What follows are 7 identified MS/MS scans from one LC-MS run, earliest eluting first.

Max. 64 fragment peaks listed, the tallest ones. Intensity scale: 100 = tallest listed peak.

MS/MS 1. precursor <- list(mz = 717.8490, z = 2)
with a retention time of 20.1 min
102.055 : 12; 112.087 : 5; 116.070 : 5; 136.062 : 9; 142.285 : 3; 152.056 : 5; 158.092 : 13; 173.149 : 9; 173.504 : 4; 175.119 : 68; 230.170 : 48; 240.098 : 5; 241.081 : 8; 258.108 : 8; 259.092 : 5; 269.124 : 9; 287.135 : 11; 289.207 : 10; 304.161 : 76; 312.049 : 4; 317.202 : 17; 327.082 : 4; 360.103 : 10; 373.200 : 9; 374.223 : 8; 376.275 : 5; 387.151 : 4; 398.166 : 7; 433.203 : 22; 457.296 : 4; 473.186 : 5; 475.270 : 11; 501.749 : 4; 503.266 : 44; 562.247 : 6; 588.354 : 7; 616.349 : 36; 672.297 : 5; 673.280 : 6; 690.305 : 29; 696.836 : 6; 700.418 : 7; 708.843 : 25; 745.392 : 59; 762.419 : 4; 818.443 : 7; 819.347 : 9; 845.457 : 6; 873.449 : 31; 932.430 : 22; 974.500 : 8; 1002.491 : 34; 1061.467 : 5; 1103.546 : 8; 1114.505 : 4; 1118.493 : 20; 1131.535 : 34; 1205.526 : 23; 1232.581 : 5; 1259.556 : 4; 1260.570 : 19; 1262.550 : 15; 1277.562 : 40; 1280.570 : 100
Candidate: (tmt)-SGELEQEEER, confident
Interpreted peaks:
102.055 : 12 [immonium E]; 112.087 : 5 [immonium R-NH3]; 116.070 : 5 [?]; 136.062 : 9 [?]; 142.285 : 3 [?]; 152.056 : 5 [?]; 158.092 : 13 [y1-NH3]; 173.149 : 9 [?]; 173.504 : 4 [?]; 175.119 : 68 [y1]; 230.170 : 48 [intact tag]; 240.098 : 5 [int. EQ-H2O]; 241.081 : 8 [int. EE-H2O]; 258.108 : 8 [int. EQ]; 259.092 : 5 [int. EE]; 269.124 : 9 [?]; 287.135 : 11 [y2-NH3]; 289.207 : 10 [a1]; 304.161 : 76 [y2]; 312.049 : 4 [?]; 317.202 : 17 [b1]; 327.082 : 4 [?]; 360.103 : 10 [?]; 373.200 : 9 [?]; 374.223 : 8 [b2]; 376.275 : 5 [?]; 387.151 : 4 [int. EQE]; 398.166 : 7 [?]; 433.203 : 22 [y3]; 457.296 : 4 [?]; 473.186 : 5 [?]; 475.270 : 11 [a3]; 501.749 : 4 [?]; 503.266 : 44 [b3]; 562.247 : 6 [y4]; 588.354 : 7 [a4]; 616.349 : 36 [b4]; 672.297 : 5 [y5-H2O]; 673.280 : 6 [y5-NH3]; 690.305 : 29 [y5]; 696.836 : 6 [?]; 700.418 : 7 [?]; 708.843 : 25 [precursor-H2O 2+]; 745.392 : 59 [b5]; 762.419 : 4 [?]; 818.443 : 7 [?]; 819.347 : 9 [y6]; 845.457 : 6 [a6]; 873.449 : 31 [b6]; 932.430 : 22 [y7]; 974.500 : 8 [a7]; 1002.491 : 34 [b7]; 1061.467 : 5 [y8]; 1103.546 : 8 [a8]; 1114.505 : 4 [b8-NH3]; 1118.493 : 20 [y9]; 1131.535 : 34 [b8]; 1205.526 : 23 [?]; 1232.581 : 5 [a9]; 1259.556 : 4 [?]; 1260.570 : 19 [b9]; 1262.550 : 15 [?]; 1277.562 : 40 [?]; 1280.570 : 100 [?]

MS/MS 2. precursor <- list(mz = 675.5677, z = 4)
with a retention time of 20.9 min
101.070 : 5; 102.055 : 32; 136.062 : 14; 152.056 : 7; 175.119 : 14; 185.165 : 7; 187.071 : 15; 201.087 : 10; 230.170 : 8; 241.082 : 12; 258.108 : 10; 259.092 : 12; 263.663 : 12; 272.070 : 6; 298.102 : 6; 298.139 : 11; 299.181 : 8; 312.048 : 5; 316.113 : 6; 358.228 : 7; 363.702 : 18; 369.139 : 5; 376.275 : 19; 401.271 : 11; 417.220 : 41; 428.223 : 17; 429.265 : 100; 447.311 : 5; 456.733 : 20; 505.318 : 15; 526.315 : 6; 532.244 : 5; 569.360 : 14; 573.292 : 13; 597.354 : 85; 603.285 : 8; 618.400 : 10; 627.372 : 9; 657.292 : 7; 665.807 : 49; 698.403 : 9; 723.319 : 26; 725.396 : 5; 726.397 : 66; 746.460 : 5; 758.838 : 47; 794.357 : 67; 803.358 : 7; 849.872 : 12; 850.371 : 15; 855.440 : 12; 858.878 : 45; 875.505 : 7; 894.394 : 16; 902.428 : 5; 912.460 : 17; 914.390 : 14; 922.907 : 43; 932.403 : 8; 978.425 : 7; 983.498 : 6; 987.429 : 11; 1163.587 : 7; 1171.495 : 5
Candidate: (tmt)-AGAPAEEGAEAADNQREEAADNQR, confident
Interpreted peaks:
101.070 : 5 [immonium Q]; 102.055 : 32 [immonium E]; 136.062 : 14 [?]; 152.056 : 7 [?]; 175.119 : 14 [y1]; 185.165 : 7 [?]; 187.071 : 15 [int. EG]; 201.087 : 10 [int. AE]; 230.170 : 8 [intact tag]; 241.082 : 12 [int. EE-H2O]; 258.108 : 10 [int. EGA]; 259.092 : 12 [int. EE]; 263.663 : 12 [?]; 272.070 : 6 [?]; 298.102 : 6 [int. EEG-H2O]; 298.139 : 11 [int. PAE]; 299.181 : 8 [?]; 312.048 : 5 [?]; 316.113 : 6 [int. EEG]; 358.228 : 7 [b2]; 363.702 : 18 [?]; 369.139 : 5 [?]; 376.275 : 19 [?]; 401.271 : 11 [a3]; 417.220 : 41 [y3]; 428.223 : 17 [?]; 429.265 : 100 [b3]; 447.311 : 5 [?]; 456.733 : 20 [?]; 505.318 : 15 [?]; 526.315 : 6 [b4]; 532.244 : 5 [y4]; 569.360 : 14 [a5]; 573.292 : 13 [?]; 597.354 : 85 [b5]; 603.285 : 8 [y5]; 618.400 : 10 [?]; 627.372 : 9 [?]; 657.292 : 7 [y6-NH3]; 665.807 : 49 [y11 2+]; 698.403 : 9 [a6]; 723.319 : 26 [y12 2+]; 725.396 : 5 [?]; 726.397 : 66 [b6]; 746.460 : 5 [?]; 758.838 : 47 [y13 2+]; 794.357 : 67 [y14 2+]; 803.358 : 7 [y7]; 849.872 : 12 [y15-H2O 2+]; 850.371 : 15 [y15-NH3 2+]; 855.440 : 12 [b7]; 858.878 : 45 [y15 2+]; 875.505 : 7 [?]; 894.394 : 16 [y16 2+]; 902.428 : 5 [?]; 912.460 : 17 [b8]; 914.390 : 14 [y8-H2O]; 922.907 : 43 [y17 2+]; 932.403 : 8 [y8]; 978.425 : 7 [y18-H2O 2+]; 983.498 : 6 [b9]; 987.429 : 11 [y18 2+]; 1163.587 : 7 [?]; 1171.495 : 5 [?]

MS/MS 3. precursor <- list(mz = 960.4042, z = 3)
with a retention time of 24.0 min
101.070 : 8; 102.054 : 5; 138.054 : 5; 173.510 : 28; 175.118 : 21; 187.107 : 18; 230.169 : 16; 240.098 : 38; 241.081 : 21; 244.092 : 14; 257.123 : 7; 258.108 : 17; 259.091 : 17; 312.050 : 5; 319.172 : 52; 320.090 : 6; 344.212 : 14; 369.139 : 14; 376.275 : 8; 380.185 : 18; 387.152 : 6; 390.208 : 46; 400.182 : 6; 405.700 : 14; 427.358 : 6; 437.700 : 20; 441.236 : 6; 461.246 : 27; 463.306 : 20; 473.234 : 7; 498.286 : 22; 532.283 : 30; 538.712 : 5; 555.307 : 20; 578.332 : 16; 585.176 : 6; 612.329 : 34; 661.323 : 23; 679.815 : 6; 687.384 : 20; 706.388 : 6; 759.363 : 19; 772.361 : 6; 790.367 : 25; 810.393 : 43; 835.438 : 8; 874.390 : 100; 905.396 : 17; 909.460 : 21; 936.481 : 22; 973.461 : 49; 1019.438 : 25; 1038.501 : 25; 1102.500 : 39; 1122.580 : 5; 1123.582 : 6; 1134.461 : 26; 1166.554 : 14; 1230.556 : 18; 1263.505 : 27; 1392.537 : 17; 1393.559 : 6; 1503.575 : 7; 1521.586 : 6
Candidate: (tmt)-GGPGGGM(ox)DVEQQEEEDNDEEAAAGSR, confident
Interpreted peaks:
101.070 : 8 [immonium Q]; 102.054 : 5 [immonium E]; 138.054 : 5 [?]; 173.510 : 28 [?]; 175.118 : 21 [y1]; 187.107 : 18 [?]; 230.169 : 16 [intact tag]; 240.098 : 38 [int. EQ-H2O]; 241.081 : 21 [int. EE-H2O]; 244.092 : 14 [?]; 257.123 : 7 [int. QQ]; 258.108 : 17 [int. EQ]; 259.091 : 17 [int. EE]; 312.050 : 5 [?]; 319.172 : 52 [y3]; 320.090 : 6 [int. GM(ox)D]; 344.212 : 14 [b2]; 369.139 : 14 [int. QEE-H2O]; 376.275 : 8 [?]; 380.185 : 18 [?]; 387.152 : 6 [int. QEE]; 390.208 : 46 [y4]; 400.182 : 6 [?]; 405.700 : 14 [?]; 427.358 : 6 [?]; 437.700 : 20 [?]; 441.236 : 6 [?]; 461.246 : 27 [y5]; 463.306 : 20 [?]; 473.234 : 7 [?]; 498.286 : 22 [b4]; 532.283 : 30 [y6]; 538.712 : 5 [?]; 555.307 : 20 [b5]; 578.332 : 16 [?]; 585.176 : 6 [?]; 612.329 : 34 [b6]; 661.323 : 23 [y7]; 679.815 : 6 [?]; 687.384 : 20 [?]; 706.388 : 6 [?]; 759.363 : 19 [b7]; 772.361 : 6 [y8-H2O]; 790.367 : 25 [y8]; 810.393 : 43 [b8-CH4SO]; 835.438 : 8 [?]; 874.390 : 100 [b8]; 905.396 : 17 [y9]; 909.460 : 21 [b9-CH4SO]; 936.481 : 22 [?]; 973.461 : 49 [b9]; 1019.438 : 25 [y10]; 1038.501 : 25 [b10-CH4SO]; 1102.500 : 39 [b10]; 1122.580 : 5 [?]; 1123.582 : 6 [?]; 1134.461 : 26 [y11]; 1166.554 : 14 [b11-CH4SO]; 1230.556 : 18 [b11]; 1263.505 : 27 [y12]; 1392.537 : 17 [y13]; 1393.559 : 6 [?]; 1503.575 : 7 [y14-H2O]; 1521.586 : 6 [y14]

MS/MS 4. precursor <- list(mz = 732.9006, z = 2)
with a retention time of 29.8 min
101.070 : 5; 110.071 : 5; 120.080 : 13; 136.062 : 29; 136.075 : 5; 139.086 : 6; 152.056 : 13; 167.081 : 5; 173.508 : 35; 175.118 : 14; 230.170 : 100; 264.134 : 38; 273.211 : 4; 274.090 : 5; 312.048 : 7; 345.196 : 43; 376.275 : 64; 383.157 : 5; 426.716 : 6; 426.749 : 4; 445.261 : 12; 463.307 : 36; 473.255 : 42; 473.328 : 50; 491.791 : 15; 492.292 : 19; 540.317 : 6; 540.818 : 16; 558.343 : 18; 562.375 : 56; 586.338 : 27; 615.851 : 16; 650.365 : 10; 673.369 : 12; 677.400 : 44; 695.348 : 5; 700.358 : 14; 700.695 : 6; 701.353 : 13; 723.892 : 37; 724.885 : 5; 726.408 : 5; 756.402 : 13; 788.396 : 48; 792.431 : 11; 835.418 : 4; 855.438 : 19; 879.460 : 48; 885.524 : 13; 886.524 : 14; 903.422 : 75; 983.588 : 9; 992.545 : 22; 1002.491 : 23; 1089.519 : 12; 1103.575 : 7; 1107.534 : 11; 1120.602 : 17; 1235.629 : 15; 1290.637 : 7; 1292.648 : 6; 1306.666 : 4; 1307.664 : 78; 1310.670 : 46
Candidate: (tmt)-DQLSDDVSK(tmt), confident
Interpreted peaks:
101.070 : 5 [immonium Q]; 110.071 : 5 [?]; 120.080 : 13 [?]; 136.062 : 29 [?]; 136.075 : 5 [?]; 139.086 : 6 [?]; 152.056 : 13 [?]; 167.081 : 5 [?]; 173.508 : 35 [?]; 175.118 : 14 [?]; 230.170 : 100 [intact tag]; 264.134 : 38 [?]; 273.211 : 4 [?]; 274.090 : 5 [?]; 312.048 : 7 [?]; 345.196 : 43 [b1]; 376.275 : 64 [y1]; 383.157 : 5 [?]; 426.716 : 6 [?]; 426.749 : 4 [?]; 445.261 : 12 [a2]; 463.307 : 36 [y2]; 473.255 : 42 [b2]; 473.328 : 50 [?]; 491.791 : 15 [?]; 492.292 : 19 [?]; 540.317 : 6 [?]; 540.818 : 16 [?]; 558.343 : 18 [a3]; 562.375 : 56 [y3]; 586.338 : 27 [b3]; 615.851 : 16 [?]; 650.365 : 10 [?]; 673.369 : 12 [b4]; 677.400 : 44 [y4]; 695.348 : 5 [?]; 700.358 : 14 [?]; 700.695 : 6 [?]; 701.353 : 13 [?]; 723.892 : 37 [precursor-H2O 2+]; 724.885 : 5 [?]; 726.408 : 5 [?]; 756.402 : 13 [?]; 788.396 : 48 [b5]; 792.431 : 11 [y5]; 835.418 : 4 [?]; 855.438 : 19 [?]; 879.460 : 48 [y6]; 885.524 : 13 [?]; 886.524 : 14 [?]; 903.422 : 75 [b6]; 983.588 : 9 [?]; 992.545 : 22 [y7]; 1002.491 : 23 [b7]; 1089.519 : 12 [b8]; 1103.575 : 7 [y8-NH3]; 1107.534 : 11 [?]; 1120.602 : 17 [y8]; 1235.629 : 15 [?]; 1290.637 : 7 [?]; 1292.648 : 6 [?]; 1306.666 : 4 [?]; 1307.664 : 78 [?]; 1310.670 : 46 [?]

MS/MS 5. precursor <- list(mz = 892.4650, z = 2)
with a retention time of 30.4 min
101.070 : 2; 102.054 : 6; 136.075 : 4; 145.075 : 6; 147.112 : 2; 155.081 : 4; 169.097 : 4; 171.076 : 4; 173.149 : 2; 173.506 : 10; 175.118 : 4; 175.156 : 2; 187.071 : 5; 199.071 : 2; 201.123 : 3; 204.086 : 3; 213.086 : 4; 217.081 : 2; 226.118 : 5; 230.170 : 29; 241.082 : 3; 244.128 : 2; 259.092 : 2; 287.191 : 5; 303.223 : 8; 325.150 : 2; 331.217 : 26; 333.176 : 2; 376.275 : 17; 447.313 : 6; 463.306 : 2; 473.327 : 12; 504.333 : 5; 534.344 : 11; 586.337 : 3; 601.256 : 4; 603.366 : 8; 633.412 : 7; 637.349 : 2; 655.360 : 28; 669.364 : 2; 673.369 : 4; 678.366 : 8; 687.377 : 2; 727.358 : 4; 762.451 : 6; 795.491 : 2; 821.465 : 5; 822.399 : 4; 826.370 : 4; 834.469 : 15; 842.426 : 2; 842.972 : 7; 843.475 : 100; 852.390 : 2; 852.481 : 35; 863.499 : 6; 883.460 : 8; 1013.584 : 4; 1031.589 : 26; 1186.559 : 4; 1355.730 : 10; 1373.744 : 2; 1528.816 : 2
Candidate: (tmt)-TPTGS(ph)PATEVSAK(tmt), confident
Interpreted peaks:
101.070 : 2 [?]; 102.054 : 6 [immonium E]; 136.075 : 4 [?]; 145.075 : 6 [?]; 147.112 : 2 [?]; 155.081 : 4 [?]; 169.097 : 4 [int. PA]; 171.076 : 4 [?]; 173.149 : 2 [?]; 173.506 : 10 [?]; 175.118 : 4 [?]; 175.156 : 2 [?]; 187.071 : 5 [?]; 199.071 : 2 [?]; 201.123 : 3 [?]; 204.086 : 3 [?]; 213.086 : 4 [?]; 217.081 : 2 [?]; 226.118 : 5 [?]; 230.170 : 29 [intact tag]; 241.082 : 3 [?]; 244.128 : 2 [?]; 259.092 : 2 [?]; 287.191 : 5 [?]; 303.223 : 8 [a1]; 325.150 : 2 [?]; 331.217 : 26 [b1]; 333.176 : 2 [?]; 376.275 : 17 [y1]; 447.313 : 6 [y2]; 463.306 : 2 [?]; 473.327 : 12 [?]; 504.333 : 5 [?]; 534.344 : 11 [y3]; 586.337 : 3 [b4]; 601.256 : 4 [?]; 603.366 : 8 [?]; 633.412 : 7 [y4]; 637.349 : 2 [?]; 655.360 : 28 [b5-H3PO4]; 669.364 : 2 [?]; 673.369 : 4 [?]; 678.366 : 8 [y12-H3PO4 2+]; 687.377 : 2 [?]; 727.358 : 4 [y12 2+]; 762.451 : 6 [y5]; 795.491 : 2 [?]; 821.465 : 5 [?]; 822.399 : 4 [?]; 826.370 : 4 [?]; 834.469 : 15 [?]; 842.426 : 2 [?]; 842.972 : 7 [?]; 843.475 : 100 [precursor-H3PO4 2+]; 852.390 : 2 [?]; 852.481 : 35 [?]; 863.499 : 6 [y6]; 883.460 : 8 [precursor-H2O 2+]; 1013.584 : 4 [y8-H2O]; 1031.589 : 26 [y8]; 1186.559 : 4 [?]; 1355.730 : 10 [y12-H3PO4]; 1373.744 : 2 [?]; 1528.816 : 2 [?]

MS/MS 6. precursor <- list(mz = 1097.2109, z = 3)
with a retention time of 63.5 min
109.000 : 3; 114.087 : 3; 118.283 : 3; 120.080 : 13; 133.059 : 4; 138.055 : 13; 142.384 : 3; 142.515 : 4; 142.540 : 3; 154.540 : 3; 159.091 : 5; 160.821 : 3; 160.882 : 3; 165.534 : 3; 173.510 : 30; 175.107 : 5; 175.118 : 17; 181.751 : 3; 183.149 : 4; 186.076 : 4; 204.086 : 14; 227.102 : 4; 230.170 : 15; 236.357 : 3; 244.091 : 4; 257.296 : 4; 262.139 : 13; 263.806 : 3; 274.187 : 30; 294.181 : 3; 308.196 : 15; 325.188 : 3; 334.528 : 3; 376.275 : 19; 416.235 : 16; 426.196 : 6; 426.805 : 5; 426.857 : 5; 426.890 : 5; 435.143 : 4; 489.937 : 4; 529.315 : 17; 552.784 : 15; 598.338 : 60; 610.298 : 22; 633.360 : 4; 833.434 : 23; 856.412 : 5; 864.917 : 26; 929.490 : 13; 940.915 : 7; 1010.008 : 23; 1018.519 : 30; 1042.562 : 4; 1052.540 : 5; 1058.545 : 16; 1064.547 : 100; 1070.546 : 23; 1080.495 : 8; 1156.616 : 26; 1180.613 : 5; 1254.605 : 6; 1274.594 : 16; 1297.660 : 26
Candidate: (tmt)-GELS(ph)PSFLNPPLPPSIDDRDLSTEEVR, fairly confident
Interpreted peaks:
109.000 : 3 [?]; 114.087 : 3 [?]; 118.283 : 3 [?]; 120.080 : 13 [immonium F]; 133.059 : 4 [?]; 138.055 : 13 [?]; 142.384 : 3 [?]; 142.515 : 4 [?]; 142.540 : 3 [?]; 154.540 : 3 [?]; 159.091 : 5 [?]; 160.821 : 3 [?]; 160.882 : 3 [?]; 165.534 : 3 [?]; 173.510 : 30 [?]; 175.107 : 5 [?]; 175.118 : 17 [y1]; 181.751 : 3 [?]; 183.149 : 4 [?]; 186.076 : 4 [?]; 204.086 : 14 [?]; 227.102 : 4 [?]; 230.170 : 15 [intact tag]; 236.357 : 3 [?]; 244.091 : 4 [?]; 257.296 : 4 [?]; 262.139 : 13 [?]; 263.806 : 3 [?]; 274.187 : 30 [y2]; 294.181 : 3 [?]; 308.196 : 15 [int. PPL]; 325.188 : 3 [int. LNP]; 334.528 : 3 [?]; 376.275 : 19 [?]; 416.235 : 16 [b2]; 426.196 : 6 [?]; 426.805 : 5 [?]; 426.857 : 5 [?]; 426.890 : 5 [?]; 435.143 : 4 [?]; 489.937 : 4 [?]; 529.315 : 17 [b3]; 552.784 : 15 [y9 2+]; 598.338 : 60 [b4-H3PO4]; 610.298 : 22 [y10 2+]; 633.360 : 4 [?]; 833.434 : 23 [y7]; 856.412 : 5 [y15-NH3 2+]; 864.917 : 26 [y15 2+]; 929.490 : 13 [b7-H3PO4]; 940.915 : 7 [?]; 1010.008 : 23 [y18-NH3 2+]; 1018.519 : 30 [y18 2+]; 1042.562 : 4 [b8-H3PO4]; 1052.540 : 5 [?]; 1058.545 : 16 [?]; 1064.547 : 100 [precursor-H3PO4 3+]; 1070.546 : 23 [?]; 1080.495 : 8 [?]; 1156.616 : 26 [b9-H3PO4]; 1180.613 : 5 [?]; 1254.605 : 6 [b9]; 1274.594 : 16 [?]; 1297.660 : 26 [y23 2+]

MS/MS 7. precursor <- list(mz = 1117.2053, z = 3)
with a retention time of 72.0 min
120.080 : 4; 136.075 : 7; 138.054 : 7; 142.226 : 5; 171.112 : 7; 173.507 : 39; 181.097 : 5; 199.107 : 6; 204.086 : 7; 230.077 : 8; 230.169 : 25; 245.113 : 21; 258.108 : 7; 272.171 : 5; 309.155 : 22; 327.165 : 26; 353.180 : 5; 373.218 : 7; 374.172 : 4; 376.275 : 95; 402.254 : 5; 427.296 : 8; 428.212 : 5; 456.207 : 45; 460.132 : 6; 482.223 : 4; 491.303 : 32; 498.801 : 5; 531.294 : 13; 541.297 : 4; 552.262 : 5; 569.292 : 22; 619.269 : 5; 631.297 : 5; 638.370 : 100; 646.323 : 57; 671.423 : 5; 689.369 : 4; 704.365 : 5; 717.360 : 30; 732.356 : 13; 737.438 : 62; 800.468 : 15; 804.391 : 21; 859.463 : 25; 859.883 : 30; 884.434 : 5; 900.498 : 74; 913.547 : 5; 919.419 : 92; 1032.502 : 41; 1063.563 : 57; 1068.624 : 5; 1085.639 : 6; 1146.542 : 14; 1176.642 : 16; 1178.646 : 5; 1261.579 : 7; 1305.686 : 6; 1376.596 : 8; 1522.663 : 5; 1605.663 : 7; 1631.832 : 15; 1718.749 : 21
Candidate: (tmt)-ATEDASDLNDDDNLPTQELYYVFDK(tmt), confident
Interpreted peaks:
120.080 : 4 [immonium F]; 136.075 : 7 [immonium Y]; 138.054 : 7 [?]; 142.226 : 5 [?]; 171.112 : 7 [int. PT-CO]; 173.507 : 39 [?]; 181.097 : 5 [int. PT-H2O]; 199.107 : 6 [int. PT]; 204.086 : 7 [?]; 230.077 : 8 [int. ND]; 230.169 : 25 [intact tag]; 245.113 : 21 [?]; 258.108 : 7 [int. QE]; 272.171 : 5 [?]; 309.155 : 22 [int. PTQ-H2O]; 327.165 : 26 [int. PTQ]; 353.180 : 5 [?]; 373.218 : 7 [?]; 374.172 : 4 [?]; 376.275 : 95 [y1]; 402.254 : 5 [b2]; 427.296 : 8 [?]; 428.212 : 5 [?]; 456.207 : 45 [int. PTQE]; 460.132 : 6 [int. NDDD]; 482.223 : 4 [?]; 491.303 : 32 [y2]; 498.801 : 5 [?]; 531.294 : 13 [b3]; 541.297 : 4 [?]; 552.262 : 5 [?]; 569.292 : 22 [int. PTQEL]; 619.269 : 5 [?]; 631.297 : 5 [?]; 638.370 : 100 [y3]; 646.323 : 57 [b4]; 671.423 : 5 [?]; 689.369 : 4 [a5]; 704.365 : 5 [?]; 717.360 : 30 [b5]; 732.356 : 13 [int. PTQELY]; 737.438 : 62 [y4]; 800.468 : 15 [?]; 804.391 : 21 [b6]; 859.463 : 25 [?]; 859.883 : 30 [?]; 884.434 : 5 [?]; 900.498 : 74 [y5]; 913.547 : 5 [?]; 919.419 : 92 [b7]; 1032.502 : 41 [b8]; 1063.563 : 57 [y6]; 1068.624 : 5 [?]; 1085.639 : 6 [?]; 1146.542 : 14 [b9]; 1176.642 : 16 [y7]; 1178.646 : 5 [?]; 1261.579 : 7 [b10]; 1305.686 : 6 [y8]; 1376.596 : 8 [b11]; 1522.663 : 5 [?]; 1605.663 : 7 [b13]; 1631.832 : 15 [?]; 1718.749 : 21 [b14]

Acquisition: Organism: Homo sapiens. SDS lysis of frozen tumour tissue, pooling per subgroup, trypsin digestion, TMT 4-plex labelling, basic pH RP fractionation into 12 fractions, TiO2 phosphopeptide enrichment; nanoLC-MS/MS on Orbitrap Fusion/Velos, HCD, data-dependent. Sample conditions: material: pituitary tumour tissue; clinical group: non-functioning pituitary tumour; extract: TiO2 phosphopeptide enrichment; tmt channels: non-invasive/non-recurrent (126), invasive (127, 129), recurrent (130); fraction: bRPLC fraction 12. The sample was digested using trypsin. MS/MS fragmentation: HCD.